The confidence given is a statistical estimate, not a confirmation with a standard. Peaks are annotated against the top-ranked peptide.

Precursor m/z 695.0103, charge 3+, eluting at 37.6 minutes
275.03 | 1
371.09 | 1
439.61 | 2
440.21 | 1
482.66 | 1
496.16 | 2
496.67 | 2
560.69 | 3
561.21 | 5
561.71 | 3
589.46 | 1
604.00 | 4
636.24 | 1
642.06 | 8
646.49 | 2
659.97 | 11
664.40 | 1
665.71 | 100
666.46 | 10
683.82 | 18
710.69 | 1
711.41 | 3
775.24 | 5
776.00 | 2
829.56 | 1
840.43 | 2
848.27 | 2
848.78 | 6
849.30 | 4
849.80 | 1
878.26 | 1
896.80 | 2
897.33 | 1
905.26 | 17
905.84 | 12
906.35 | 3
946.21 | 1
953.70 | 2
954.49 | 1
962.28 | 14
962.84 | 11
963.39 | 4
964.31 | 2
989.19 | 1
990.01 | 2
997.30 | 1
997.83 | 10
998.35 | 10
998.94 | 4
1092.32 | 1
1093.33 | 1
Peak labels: 665.71 -> y5, 683.82 -> y12++, 849.30 -> y15++ +NAM(ox), 775.24 -> b8, 905.26 -> y16-NH3++
Match: LSGQNAM(ox)GSQDSLLEITFR 0.80

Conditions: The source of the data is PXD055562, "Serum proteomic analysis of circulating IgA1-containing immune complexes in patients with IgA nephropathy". The sample derives from Homo sapiens. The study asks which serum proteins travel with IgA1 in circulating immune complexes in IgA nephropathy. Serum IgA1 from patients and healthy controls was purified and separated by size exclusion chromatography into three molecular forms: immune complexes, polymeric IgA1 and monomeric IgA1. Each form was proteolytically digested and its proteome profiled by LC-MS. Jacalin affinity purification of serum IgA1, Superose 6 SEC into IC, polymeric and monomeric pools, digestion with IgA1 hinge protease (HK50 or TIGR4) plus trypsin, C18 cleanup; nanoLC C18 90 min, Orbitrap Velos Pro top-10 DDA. Enzymatic digestion was performed using trypsin. Instrument: LTQ Orbitrap Velos. Fragments were measured at unit resolution, so match them within 0.5 m/z.